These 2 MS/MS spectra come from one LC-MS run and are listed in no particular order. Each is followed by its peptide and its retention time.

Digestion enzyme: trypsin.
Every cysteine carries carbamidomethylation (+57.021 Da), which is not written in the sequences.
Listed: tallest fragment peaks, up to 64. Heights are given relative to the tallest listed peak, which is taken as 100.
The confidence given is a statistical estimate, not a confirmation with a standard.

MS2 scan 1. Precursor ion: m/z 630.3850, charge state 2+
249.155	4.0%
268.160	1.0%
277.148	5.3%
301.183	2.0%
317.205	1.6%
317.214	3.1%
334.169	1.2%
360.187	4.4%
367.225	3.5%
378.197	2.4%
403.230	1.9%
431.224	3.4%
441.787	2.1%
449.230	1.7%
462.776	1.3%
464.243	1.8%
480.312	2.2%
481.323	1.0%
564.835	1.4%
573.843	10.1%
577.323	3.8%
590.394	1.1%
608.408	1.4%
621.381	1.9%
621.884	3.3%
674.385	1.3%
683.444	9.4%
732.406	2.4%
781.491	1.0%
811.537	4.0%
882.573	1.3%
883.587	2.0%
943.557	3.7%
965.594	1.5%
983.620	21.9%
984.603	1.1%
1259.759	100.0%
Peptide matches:
1. IYTAKPGIVIGK	99%
Identified fragments: a2 (249.16), internal TAK (301.18), y3 (317.21), b3-H2O (360.19), b3 (378.20), b4-H2O (431.22), y9(2+) (441.79), internal PGIVI (480.31), y11-H2O(2+) (564.84), y11(2+) (573.84), prec-H2O(2+) (621.38), b6 (674.39), y7 (683.44), y8 (811.54), y9 (882.57), b9 (943.56), y10 (983.62), prec (1259.76)
RT (min): 24.2

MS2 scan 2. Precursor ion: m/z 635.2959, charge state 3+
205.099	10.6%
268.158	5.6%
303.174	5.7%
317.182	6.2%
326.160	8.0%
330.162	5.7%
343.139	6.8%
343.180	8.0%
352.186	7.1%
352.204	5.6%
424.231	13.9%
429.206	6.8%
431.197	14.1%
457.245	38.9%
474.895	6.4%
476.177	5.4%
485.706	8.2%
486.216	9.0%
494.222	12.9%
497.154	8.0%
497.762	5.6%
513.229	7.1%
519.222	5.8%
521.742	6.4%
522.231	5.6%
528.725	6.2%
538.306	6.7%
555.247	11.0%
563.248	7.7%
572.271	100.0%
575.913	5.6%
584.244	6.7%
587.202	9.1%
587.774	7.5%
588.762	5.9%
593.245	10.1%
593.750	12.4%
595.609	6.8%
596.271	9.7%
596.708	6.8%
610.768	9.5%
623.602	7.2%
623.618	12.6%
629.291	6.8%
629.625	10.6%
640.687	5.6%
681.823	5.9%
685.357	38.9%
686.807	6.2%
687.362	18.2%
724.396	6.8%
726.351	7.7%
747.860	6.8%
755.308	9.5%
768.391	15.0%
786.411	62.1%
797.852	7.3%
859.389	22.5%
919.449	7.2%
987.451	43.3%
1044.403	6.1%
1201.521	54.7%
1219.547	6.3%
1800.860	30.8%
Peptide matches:
1. TIHAYTGDQMTLDGPQR	99%
Identified fragments: y2 (303.17), internal TLD (330.16), y6(2+) (343.18), b3 (352.20), y4 (457.25), internal DQMT (476.18), b9-NH3(2+) (485.71), b9(2+) (494.22), y5-NH3 (555.25), y5 (572.27), prec-H2O(3+) (629.29), prec-NH3(3+) (629.63), y6 (685.36), b7-H2O (726.35), y7-H2O (768.39), y7 (786.41), b8 (859.39), b9 (987.45), b11-H2O (1201.52), b11 (1219.55)
RT (min): 27.6